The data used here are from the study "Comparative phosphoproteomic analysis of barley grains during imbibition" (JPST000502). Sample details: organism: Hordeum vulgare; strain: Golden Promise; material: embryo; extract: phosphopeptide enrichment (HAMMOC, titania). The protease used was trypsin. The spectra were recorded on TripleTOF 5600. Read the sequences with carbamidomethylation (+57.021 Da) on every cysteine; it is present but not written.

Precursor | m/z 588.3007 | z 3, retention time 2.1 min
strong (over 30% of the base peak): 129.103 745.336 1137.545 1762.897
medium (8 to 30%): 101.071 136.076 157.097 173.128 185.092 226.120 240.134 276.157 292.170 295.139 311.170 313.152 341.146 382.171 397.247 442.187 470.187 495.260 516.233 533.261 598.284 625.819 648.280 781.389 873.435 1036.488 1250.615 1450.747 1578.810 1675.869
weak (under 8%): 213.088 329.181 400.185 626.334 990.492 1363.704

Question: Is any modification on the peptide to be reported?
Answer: No, there is none to report.

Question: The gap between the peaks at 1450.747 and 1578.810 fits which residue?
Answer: gap=128.063; residue=glutamine (Q); residue mass=128.059

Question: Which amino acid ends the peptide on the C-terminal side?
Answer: Glutamate, E.

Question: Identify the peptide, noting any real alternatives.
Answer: SPQSIITYKPDQEKE
Estimated probability: 0.99
Other contenders: none found

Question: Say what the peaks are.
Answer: [(1762.897, "parent+"), (745.336, "y6+"), (1137.545, "y9+"), (341.146, "internal PDQ"), (470.187, "internal PDQE"), (598.284, "internal PDQEK"), (295.139, "b3-H2O+"), (1675.869, "y14+"), (313.152, "b3+"), (1450.747, "y12+"), (873.435, "y7+"), (781.389, "y13-NH3++"), (495.260, "b5-H2O+"), (1578.810, "y13+"), (276.157, "y2+"), (157.097, "a2+"), (226.120, "internal PQ"), (185.092, "b2+"), (101.071, "imm(Q)"), (625.819, "y10++"), (533.261, "y4+"), (1036.488, "y8+"), (382.171, "b4-H2O+"), (136.076, "imm(Y)"), (1250.615, "y10+"), (516.233, "y4-NH3+"), (648.280, "y5+"), (311.170, "internal QSI-H2O"), (213.088, "internal PD"), (329.181, "internal QSI"), (400.185, "b4+"), (1363.704, "y11+")]

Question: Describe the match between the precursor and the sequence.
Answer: Expected m/z 588.3001; deviation +1.0 ppm.

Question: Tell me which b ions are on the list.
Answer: b2, b3 and b4.

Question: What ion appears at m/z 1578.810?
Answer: The identity of the m/z 1578.810 peak is y13+: the last 13 residues (QSIITYKPDQEKE), charge 1+.